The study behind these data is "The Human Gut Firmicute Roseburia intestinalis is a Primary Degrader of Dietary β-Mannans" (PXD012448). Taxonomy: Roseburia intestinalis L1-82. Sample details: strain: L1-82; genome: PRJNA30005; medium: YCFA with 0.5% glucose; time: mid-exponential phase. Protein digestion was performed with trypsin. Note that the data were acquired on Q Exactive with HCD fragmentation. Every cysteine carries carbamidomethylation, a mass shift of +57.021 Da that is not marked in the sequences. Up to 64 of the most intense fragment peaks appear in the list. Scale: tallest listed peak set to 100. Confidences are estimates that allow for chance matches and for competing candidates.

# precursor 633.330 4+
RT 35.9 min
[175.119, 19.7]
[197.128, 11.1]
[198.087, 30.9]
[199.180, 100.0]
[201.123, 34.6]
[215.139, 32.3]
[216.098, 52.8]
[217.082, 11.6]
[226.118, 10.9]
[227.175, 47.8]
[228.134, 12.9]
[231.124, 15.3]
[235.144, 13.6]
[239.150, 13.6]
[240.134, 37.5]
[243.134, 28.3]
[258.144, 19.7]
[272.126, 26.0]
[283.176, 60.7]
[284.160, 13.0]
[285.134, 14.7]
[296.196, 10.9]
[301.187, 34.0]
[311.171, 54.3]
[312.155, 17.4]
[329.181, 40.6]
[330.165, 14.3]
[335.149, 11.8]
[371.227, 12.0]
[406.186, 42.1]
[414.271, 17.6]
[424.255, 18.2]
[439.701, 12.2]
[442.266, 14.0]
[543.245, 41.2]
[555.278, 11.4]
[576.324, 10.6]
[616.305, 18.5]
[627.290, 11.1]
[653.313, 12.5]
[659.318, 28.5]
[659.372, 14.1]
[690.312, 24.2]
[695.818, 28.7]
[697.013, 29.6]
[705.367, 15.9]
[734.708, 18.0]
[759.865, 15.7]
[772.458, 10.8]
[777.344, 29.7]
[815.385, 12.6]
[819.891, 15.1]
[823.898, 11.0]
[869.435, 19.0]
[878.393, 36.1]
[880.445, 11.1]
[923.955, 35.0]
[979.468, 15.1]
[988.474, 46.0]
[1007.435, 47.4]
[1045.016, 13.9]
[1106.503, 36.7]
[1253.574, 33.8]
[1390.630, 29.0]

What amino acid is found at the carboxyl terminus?
The residue is arginine (R).

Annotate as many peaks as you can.
int IL-CO (199.180); b_4-H2O (311.171); b_3 (216.098); int IL (227.175); y_8 (1007.435); y_16 2+ (988.474); y_3 (406.186); y_4 (543.245); b_4 (329.181); int GSI-H2O (240.134); y_9 (1106.503); y_7 (878.393); y_15 2+ (923.955); int SI (201.123); a_4 (301.187); y_10 (1253.574); int IE-CO (215.139); b_3-H2O (198.087); y_6 (777.344); y_17 3+ (697.013); y_11 (1390.630); y_11 2+ (695.818); y_16 3+ (659.318); int IE (243.134); y_4 2+ (272.126); y_5 (690.312); y_1 (175.119); int GSI (258.144); y_15 3+ (616.305); b_5-H2O (424.255); y_18 3+ (734.708); a_5 (414.271); int IES-H2O (312.155); y_12 2+ (759.865); y_16-H2O 2+ (979.468); int HF (285.134); int IES (330.165); b_5 (442.266); y_17 2+ (1045.016); y_13-NH3 2+ (815.385); y_7 2+ (439.701); int GSIL (371.227); y_2 (335.149); int ES (217.082); y_10 2+ (627.290); y_14 2+ (880.445); y_13 2+ (823.898)

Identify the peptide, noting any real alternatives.
AGSILIESIQKHFVETSFHACR (0.99)

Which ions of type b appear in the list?
b3, b4 and b5.

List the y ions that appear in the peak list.
y1, y2, y3, y4, y5, y6, y7, y8, y9, y10, y11, y12, y13, y14, y15, y16, y17 and y18.

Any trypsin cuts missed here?
Yes, 1; the enzyme did not cut after K11.